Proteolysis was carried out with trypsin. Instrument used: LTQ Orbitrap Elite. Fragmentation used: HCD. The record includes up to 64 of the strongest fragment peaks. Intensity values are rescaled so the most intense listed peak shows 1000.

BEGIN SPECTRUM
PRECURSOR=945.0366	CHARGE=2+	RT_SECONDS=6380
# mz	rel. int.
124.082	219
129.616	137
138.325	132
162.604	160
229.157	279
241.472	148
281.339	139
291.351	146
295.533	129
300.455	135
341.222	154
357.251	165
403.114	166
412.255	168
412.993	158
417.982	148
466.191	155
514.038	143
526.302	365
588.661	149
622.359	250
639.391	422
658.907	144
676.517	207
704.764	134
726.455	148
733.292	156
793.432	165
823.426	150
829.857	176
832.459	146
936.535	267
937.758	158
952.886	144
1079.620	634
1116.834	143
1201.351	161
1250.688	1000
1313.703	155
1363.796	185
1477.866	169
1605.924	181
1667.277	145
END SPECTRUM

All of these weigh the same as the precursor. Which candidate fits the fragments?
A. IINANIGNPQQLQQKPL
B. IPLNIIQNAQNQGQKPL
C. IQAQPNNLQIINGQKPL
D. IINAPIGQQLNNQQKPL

IINANIGNPQQLQQKPL, choice A. Matching the b and y ions to the spectrum gives 10 for A, 2 for B, 2 for C and 4 for D.

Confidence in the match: 99%
Annotated peaks: 229.157 y2; 341.222 b3; 357.251 y3; 412.255 b4; 526.302 b5; 622.359 b6-NH3; 639.391 b6; 726.455 y6; 793.432 b8-NH3; 823.426 y15-NH3++; 936.535 parent-NH3++; 1079.620 y9; 1250.688 y11; 1363.796 y12